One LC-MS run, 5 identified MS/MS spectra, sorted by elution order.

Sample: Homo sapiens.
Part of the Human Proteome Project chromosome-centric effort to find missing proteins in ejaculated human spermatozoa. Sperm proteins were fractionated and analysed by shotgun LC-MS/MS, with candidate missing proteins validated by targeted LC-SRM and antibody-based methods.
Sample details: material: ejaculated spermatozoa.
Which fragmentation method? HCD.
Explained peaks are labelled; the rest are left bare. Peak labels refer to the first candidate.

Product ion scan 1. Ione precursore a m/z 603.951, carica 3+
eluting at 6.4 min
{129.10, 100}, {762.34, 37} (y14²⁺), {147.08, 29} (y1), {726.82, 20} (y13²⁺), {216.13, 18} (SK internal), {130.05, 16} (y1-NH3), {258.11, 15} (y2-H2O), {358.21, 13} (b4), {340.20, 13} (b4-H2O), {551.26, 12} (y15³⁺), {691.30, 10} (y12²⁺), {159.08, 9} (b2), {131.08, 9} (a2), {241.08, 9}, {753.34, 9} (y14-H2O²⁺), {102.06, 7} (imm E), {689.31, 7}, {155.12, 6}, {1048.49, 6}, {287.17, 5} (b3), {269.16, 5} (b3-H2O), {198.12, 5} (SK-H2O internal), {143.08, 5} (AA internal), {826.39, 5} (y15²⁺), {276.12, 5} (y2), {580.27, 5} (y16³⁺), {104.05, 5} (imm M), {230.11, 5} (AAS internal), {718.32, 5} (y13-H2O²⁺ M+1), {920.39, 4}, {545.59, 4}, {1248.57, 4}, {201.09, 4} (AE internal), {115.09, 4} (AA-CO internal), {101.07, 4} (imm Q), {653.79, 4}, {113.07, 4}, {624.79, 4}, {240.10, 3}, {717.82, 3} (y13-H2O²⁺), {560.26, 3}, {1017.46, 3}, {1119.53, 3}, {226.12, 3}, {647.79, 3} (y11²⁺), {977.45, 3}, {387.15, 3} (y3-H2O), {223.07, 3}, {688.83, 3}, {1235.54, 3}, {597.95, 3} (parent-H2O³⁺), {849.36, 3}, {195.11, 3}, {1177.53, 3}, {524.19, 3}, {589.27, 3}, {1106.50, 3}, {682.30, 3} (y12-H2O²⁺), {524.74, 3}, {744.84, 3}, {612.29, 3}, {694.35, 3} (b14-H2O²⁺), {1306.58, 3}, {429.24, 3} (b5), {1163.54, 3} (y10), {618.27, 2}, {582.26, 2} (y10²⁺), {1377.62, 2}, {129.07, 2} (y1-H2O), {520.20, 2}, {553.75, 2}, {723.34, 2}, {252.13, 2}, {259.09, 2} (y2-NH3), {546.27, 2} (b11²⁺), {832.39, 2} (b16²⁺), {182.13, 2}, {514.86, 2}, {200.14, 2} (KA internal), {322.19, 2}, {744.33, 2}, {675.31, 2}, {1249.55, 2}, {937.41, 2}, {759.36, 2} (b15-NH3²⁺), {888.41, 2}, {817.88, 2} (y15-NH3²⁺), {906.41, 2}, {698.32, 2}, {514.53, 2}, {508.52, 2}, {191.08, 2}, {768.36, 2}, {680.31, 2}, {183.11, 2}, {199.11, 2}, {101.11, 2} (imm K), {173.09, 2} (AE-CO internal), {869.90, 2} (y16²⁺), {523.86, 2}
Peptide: ASKAASMSNRSDKAEEQ
Confidence: very strong
Theoretical neutral mass: 1808.8323 Da; Source protein: A-kinase anchor protein 4 (AKAP4, Q5JQC9); Taxon: Homo sapiens

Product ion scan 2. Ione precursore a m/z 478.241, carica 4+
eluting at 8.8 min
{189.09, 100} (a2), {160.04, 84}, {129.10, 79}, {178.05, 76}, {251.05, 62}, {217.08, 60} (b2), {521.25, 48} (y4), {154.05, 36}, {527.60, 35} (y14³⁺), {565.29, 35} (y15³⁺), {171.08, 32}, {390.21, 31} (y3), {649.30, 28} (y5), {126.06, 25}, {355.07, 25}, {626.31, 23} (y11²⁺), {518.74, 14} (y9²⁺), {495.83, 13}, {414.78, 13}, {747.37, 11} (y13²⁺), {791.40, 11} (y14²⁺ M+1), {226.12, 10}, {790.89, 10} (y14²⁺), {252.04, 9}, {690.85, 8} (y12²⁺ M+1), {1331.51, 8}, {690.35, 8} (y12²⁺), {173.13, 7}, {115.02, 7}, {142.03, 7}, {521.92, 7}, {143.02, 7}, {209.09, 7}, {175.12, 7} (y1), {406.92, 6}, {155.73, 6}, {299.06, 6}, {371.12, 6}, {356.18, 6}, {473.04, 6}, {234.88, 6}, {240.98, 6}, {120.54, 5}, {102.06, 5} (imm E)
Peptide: SELSNKSKSGDKQMSQR
Confidence: very strong
Theoretical neutral mass: 1908.9323 Da; Source protein: A-kinase anchor protein 4 (AKAP4, Q5JQC9); Taxon: Homo sapiens

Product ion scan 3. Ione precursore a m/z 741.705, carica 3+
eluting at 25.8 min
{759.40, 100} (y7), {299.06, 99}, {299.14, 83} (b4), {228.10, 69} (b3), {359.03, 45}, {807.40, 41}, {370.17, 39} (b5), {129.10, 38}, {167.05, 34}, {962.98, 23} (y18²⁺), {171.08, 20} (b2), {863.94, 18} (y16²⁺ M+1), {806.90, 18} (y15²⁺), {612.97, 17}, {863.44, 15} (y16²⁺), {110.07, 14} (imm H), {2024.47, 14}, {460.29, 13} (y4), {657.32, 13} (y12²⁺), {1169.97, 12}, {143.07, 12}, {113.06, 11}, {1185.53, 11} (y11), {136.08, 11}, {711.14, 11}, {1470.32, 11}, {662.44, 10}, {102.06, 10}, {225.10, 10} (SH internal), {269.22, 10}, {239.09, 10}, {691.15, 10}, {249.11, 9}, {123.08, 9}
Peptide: (ac)-AGGAAQLALDKSDSHPSDALTR
Confidence: strong
Theoretical neutral mass: 2222.0927 Da; Source protein: Very long-chain specific acyl-CoA dehydrogenase, mitochondrial (ACADVL, P49748); Taxon: Homo sapiens

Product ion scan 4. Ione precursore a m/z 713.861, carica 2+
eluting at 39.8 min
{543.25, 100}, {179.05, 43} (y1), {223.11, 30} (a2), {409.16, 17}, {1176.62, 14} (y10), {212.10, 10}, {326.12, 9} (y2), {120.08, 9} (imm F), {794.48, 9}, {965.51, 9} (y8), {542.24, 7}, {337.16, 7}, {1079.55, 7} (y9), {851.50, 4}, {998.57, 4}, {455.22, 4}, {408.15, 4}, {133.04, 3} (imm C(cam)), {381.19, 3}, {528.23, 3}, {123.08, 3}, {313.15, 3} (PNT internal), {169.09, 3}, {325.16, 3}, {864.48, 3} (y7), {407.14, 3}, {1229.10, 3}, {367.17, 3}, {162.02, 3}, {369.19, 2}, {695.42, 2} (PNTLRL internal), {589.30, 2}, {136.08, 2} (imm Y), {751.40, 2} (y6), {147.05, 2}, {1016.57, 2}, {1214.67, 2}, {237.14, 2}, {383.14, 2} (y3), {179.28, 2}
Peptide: SYPNTLRLVGFC(cam)
Confidence: very strong
Theoretical neutral mass: 1425.7075 Da; Source protein: Tektin-3 (TEKT3, Q9BXF9); Taxon: Homo sapiens

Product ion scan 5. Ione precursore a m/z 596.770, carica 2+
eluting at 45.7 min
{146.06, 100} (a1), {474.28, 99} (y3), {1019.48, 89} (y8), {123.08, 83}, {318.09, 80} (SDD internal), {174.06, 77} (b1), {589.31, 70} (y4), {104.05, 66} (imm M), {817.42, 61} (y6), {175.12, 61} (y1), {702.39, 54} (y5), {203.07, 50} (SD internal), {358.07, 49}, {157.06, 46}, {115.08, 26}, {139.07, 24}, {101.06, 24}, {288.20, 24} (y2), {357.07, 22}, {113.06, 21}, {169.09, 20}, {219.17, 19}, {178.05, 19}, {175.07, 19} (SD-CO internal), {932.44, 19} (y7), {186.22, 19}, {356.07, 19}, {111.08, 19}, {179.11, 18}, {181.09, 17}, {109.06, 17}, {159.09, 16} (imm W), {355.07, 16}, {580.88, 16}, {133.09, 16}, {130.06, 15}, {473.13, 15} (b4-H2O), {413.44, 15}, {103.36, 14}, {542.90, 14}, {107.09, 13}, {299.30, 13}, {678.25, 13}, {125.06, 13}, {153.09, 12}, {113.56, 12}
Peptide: (ac)-MSDDIDWLR
Confidence: very strong
Theoretical neutral mass: 1191.5230 Da; Source protein: A-kinase anchor protein 4 (AKAP4, Q5JQC9); Taxon: Homo sapiens